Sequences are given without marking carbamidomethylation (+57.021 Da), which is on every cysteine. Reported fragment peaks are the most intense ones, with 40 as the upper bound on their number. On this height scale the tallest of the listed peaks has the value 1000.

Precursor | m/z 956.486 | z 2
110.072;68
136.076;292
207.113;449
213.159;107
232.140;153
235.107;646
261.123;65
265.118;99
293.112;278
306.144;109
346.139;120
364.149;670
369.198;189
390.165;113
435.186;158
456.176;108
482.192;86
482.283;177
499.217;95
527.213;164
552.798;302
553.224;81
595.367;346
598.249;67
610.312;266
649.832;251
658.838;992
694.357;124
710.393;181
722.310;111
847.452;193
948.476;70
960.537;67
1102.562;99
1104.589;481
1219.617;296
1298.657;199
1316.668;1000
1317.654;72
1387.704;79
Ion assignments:
1102.562 → y10
213.159 → b2
110.072 → imm(H)
136.076 → imm(Y)
Best match: VLAYEYAPNGSLHDILH
Match confidence: low
Also possible: SYGSLMIERLTGTRDGR (very low)

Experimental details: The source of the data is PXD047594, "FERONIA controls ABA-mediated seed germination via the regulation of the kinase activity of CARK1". Source species: Arabidopsis thaliana. The sample: material: immunoprecipitated protein; extract: immunoprecipitation, tryptic digest. The peptides result from digestion with trypsin. Spectra from Q Exactive HF, fragmentation method HCD.